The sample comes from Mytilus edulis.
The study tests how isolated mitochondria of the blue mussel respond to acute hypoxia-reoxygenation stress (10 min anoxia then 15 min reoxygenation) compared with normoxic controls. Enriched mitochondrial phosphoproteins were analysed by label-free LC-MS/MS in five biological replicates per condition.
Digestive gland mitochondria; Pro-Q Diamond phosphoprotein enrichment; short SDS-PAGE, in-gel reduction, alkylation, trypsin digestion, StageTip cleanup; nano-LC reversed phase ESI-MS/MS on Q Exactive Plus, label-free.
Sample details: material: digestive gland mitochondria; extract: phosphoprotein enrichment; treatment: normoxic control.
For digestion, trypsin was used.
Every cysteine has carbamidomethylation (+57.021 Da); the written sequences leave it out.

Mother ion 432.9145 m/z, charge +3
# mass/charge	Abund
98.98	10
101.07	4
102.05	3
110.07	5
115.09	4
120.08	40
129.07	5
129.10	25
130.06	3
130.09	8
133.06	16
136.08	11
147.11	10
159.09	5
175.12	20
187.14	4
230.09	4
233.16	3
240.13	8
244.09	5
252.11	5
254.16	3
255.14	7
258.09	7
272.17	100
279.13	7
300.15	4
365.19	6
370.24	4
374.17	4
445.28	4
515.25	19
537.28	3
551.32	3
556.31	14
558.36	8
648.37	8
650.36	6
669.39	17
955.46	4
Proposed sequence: KQIADLIGADPR - 99%
Formula: C56H97N17O18 | Precursor error: +1.5 ppm | Share of listed intensity explained: 58% | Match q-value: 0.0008 | Taxon: Mytilus edulis | Precursor neutral mass: 1295.722 Da | Order not shown by the fragments: K1-I3, A4-D5, G8-D10
Identified fragments: {"175.12": "y1", "272.17": "y2", "515.25": "y5", "370.24": "b3", "556.31": "b5", "669.39": "b6", "254.16": "y2-18", "255.14": "y2-17", "240.13": "b2-17", "120.08": "b2-18^2", "129.07": "int. GA", "244.09": "int. GAD", "300.15": "int. IAD", "101.07": "Imm-Q"}